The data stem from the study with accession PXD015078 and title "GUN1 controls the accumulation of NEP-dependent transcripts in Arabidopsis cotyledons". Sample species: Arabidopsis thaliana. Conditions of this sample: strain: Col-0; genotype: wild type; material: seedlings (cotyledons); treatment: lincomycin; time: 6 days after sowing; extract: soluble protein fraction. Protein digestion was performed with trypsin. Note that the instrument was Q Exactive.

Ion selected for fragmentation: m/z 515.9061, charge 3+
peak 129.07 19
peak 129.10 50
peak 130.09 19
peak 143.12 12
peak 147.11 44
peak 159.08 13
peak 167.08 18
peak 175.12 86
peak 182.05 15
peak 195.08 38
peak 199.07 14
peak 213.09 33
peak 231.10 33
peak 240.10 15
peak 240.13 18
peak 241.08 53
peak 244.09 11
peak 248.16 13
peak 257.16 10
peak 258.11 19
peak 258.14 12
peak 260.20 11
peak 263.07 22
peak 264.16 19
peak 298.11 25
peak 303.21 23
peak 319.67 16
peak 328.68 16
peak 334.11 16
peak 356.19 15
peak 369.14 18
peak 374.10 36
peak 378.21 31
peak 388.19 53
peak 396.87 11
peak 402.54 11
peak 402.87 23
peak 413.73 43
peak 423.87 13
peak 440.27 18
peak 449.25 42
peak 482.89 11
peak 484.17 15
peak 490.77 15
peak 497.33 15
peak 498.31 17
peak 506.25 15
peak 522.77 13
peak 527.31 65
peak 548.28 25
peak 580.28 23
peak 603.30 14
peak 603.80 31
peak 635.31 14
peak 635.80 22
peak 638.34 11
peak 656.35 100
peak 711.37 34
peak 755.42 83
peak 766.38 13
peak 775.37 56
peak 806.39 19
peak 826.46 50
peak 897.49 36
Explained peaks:
175.12 → y1
231.10 → a2
240.10 → int(EQ-H2O)
241.08 → b2-H2O
244.09 → int(QD)
258.11 → int(EQ)
263.07 → int(DM[Oxidation])
264.16 → y4^2
303.21 → y2
319.67 → y5-H2O^2
328.68 → y5^2
334.11 → int(DM[Oxidation]A)
369.14 → b3-H2O
378.21 → y6^2
413.73 → y7^2
440.27 → y3
449.25 → y8^2
484.17 → b4-H2O
490.77 → y9-CH4SO^2
522.77 → y9^2
527.31 → y4
548.28 → y10-CH4SO^2
580.28 → y10^2
635.31 → y11-H2O^2
635.80 → y11-NH3^2
638.34 → y5-H2O
656.35 → y5
755.42 → y6
826.46 → y7
897.49 → y8
Suggested sequence: EEQDM[Oxidation]AAVESHKR
Confidence: very high, 98%
Mods: oxidation on M5; Calculated mass: 1544.6889 Da; Precursor error: +4.9 ppm; Explained intensity: 56%; Cleavages seen: 10 of 12; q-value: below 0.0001; Neutral mass: 1544.696 Da; Order not shown by the fragments: E1-Q3